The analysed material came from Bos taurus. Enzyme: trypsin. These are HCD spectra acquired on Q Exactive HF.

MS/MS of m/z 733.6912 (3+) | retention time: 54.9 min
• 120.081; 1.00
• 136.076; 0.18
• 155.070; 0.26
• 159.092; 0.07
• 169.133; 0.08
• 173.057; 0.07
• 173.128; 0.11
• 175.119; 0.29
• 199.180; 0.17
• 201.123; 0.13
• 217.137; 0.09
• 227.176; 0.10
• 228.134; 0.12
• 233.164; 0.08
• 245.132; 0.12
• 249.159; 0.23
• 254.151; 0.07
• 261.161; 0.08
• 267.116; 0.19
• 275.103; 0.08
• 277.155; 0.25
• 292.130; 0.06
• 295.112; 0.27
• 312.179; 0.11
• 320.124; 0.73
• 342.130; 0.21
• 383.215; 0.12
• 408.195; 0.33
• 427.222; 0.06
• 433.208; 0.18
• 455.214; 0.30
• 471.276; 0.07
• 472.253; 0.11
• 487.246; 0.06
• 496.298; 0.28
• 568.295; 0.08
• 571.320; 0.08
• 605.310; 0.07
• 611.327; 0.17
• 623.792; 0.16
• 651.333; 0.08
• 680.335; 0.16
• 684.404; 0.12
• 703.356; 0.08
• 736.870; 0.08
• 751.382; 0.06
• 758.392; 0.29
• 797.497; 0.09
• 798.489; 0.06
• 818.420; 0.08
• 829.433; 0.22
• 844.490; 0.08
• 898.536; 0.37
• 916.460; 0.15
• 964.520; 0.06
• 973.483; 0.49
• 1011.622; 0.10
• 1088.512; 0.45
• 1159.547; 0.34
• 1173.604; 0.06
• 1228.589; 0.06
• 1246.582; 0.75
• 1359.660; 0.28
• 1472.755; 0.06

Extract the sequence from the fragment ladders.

The precursor ion at m/z 733.6912 carries charge 3+, so its neutral mass is 2198.052 Da.

The y series is read from the C-terminus and starts from water plus a proton (19.018):
y1 175.119: +156.101 = R
y2 312.179: +137.060 = H
y3 383.215: +71.036 = A
y4 496.298: +113.083 = L/I
y5 611.327: +115.029 = D
y6 758.392: +147.065 = F
y7 829.433: +71.041 = A
y8 916.460: +87.027 = S
y9 973.483: +57.023 = G
y10 1088.512: +115.029 = D
y11 1159.547: +71.035 = A
y12 1246.582: +87.035 = S
y13 1359.660: +113.078 = L/I
y14 1472.755: +113.095 = L/I
MH+ minus the last y ion: 726.30 = residues left unassigned

b ions, from the N-terminus, starting at a proton (1.007):
b2 173.057: +172.050 = a gap consistent with D + G
b3 320.124: +147.067 = F
b4 433.208: +113.084 = L/I

Given the precursor mass, the b ion at 433.208 and the y ion at 1472.755 break bonds that are 294.10 apart: a gap consistent with F + M(+15.99), or M + Y

That gives <172.050>FL<294.10>LLSADGSAFDLAHR; these steps do not settle the rest. L = Leu or Ile.

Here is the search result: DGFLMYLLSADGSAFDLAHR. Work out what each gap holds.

- DG: calculated 172.048, observed 172.050
- MY: calculated 294.104, observed 294.10
The whole peptide comes to 2198.047 Da, against 2198.052 measured.

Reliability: confident, 99%
What each peak is: 120.081 [F immonium] | 136.076 [Y immonium] | 173.057 [b2] | 173.128 [internal-LS-CO] | 175.119 [y1] | 199.180 [internal-LL-CO] | 201.123 [internal-LS] | 217.137 [internal-LM-CO] | 227.176 [internal-LL] | 233.164 [internal-FL-CO] | 245.132 [internal-LM] | 249.159 [internal-YL-CO] | 261.161 [internal-FL] | 267.116 [internal-MY-CO] | 277.155 [internal-YL] | 292.130 [a3] | 295.112 [internal-MY] | 312.179 [y2] | 320.124 [b3] | 383.215 [y3] | 408.195 [internal-LMY] | 433.208 [b4] | 487.246 [y9^2] | 496.298 [y4] | 611.327 [y5] | 623.792 [y12^2] | 680.335 [y13^2] | 736.870 [y14^2] | 758.392 [y6] | 818.420 [y15^2] | 829.433 [y7] | 916.460 [y8] | 973.483 [y9] | 1088.512 [y10] | 1159.547 [y11] | 1246.582 [y12] | 1359.660 [y13] | 1472.755 [y14]